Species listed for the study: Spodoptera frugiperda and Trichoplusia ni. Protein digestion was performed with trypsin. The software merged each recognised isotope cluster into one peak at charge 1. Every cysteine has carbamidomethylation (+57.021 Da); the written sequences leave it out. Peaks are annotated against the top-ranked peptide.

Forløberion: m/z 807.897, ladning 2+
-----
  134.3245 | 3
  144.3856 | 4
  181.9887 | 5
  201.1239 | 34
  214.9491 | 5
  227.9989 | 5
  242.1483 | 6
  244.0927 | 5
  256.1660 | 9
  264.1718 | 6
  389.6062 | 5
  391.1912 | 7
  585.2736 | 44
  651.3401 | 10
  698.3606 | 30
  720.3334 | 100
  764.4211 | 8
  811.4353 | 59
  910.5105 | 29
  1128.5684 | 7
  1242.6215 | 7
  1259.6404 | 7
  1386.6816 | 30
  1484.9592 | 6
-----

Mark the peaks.
391.19 y3 +SER, 585.27 y5 +GH, 698.36 y6 +L, 811.44 y7 +I, 910.51 y8 +V, 1128.57 y9 +W(+31.99), 1242.62 y10 +N, 1386.68 y12 +GS, 201.12 a2

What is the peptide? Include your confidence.
DIGSNW(+31.99)VILGHSER (high)

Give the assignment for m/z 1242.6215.
The peak at m/z 1242.6215 is the ion y10, which here means the last 10 residues (NWVILGHSER), charge 1+.

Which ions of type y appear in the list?
y3, y5, y6, y7, y8, y9, y10 and y12.

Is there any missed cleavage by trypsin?
Missed sites: 0.